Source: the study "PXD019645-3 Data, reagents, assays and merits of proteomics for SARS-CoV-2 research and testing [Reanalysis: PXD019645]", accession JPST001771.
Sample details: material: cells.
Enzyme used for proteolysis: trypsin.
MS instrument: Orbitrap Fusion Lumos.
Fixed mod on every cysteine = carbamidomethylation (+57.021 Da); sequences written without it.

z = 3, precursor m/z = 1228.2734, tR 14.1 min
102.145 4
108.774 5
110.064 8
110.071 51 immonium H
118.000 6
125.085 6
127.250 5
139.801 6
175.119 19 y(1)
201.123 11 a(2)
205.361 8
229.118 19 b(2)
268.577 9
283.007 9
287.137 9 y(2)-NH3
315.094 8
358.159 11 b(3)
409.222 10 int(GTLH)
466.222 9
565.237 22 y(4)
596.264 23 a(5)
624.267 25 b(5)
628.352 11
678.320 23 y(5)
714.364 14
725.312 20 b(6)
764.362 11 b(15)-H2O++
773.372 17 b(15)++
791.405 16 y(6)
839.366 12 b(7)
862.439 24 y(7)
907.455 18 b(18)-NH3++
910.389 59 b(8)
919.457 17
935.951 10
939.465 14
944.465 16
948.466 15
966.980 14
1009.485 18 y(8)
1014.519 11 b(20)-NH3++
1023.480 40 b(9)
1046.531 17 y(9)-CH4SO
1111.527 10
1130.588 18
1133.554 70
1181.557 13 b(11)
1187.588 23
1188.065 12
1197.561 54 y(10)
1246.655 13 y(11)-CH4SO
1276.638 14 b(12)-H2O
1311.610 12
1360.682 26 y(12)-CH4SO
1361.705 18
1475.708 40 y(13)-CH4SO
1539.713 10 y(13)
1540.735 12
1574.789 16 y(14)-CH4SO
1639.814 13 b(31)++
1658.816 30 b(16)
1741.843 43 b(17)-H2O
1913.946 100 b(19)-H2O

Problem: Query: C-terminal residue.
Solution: Arginine (R).

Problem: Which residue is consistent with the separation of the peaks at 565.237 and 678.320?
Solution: gap=113.083; residue=leucine or isoleucine (L/I); residue mass=113.084

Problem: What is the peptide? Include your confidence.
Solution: VEEEHTNAIGTLHGGLTATLVDNISTM[+15.9949]ALLCTER, probability 0.99

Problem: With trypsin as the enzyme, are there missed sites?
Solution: The peptide contains none.

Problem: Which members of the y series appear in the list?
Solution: y1, y4, y5, y6, y7, y8, y10 and y13.

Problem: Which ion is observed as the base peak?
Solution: At m/z 1913.946: b(19)-H2O, corresponding to the first 19 residues (VEEEHTNAIGTLHGGLTAT), charge 1+ after loss of water.

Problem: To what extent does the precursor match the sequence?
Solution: The error is +0.1 ppm, given a calculated m/z of 1228.2732.